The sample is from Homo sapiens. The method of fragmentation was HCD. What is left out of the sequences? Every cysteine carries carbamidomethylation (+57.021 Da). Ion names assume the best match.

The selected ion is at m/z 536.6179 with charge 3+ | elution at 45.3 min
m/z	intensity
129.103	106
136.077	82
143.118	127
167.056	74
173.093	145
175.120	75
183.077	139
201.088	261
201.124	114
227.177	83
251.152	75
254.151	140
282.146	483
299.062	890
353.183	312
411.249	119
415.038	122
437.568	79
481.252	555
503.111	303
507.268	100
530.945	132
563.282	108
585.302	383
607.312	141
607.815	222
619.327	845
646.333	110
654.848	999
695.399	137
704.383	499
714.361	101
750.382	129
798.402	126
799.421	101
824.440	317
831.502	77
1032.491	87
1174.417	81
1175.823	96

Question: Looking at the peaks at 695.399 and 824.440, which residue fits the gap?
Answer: Taking the difference yields 129.041, in agreement with glutamate (E), residue mass 129.043.

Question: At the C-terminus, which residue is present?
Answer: It is arginine (R).

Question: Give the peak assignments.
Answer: y1+ +R at 175.12, y3+ +VH at 411.25, y6+ +NGI at 695.40, y7+ +E at 824.44, y8++ +H at 481.25, y10++ +YL at 619.33, y11++ +A at 654.85, y12++ +V at 704.38, b2+ +EA at 201.09, y11-NH3++ at 646.33, b2-H2O+ at 183.08, b3-H2O+ at 282.15, b4-H2O+ at 353.18, a2+ at 173.09, parent-NH3+++ at 530.95, internal LH at 251.15, Imm-Y at 136.08

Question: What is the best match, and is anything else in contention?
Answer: EAVAYLHENGIVHR
Est. probability: 99%

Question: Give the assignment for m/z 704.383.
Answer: The signal at m/z 704.383 is annotated y12++: the last 12 residues (VAYLHENGIVHR), charge 2+.

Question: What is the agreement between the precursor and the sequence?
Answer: With a calculated m/z of 536.6145, the error comes to +6.4 ppm.

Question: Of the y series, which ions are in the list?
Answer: y1, y3, y6, y7, y8, y10, y11 and y12.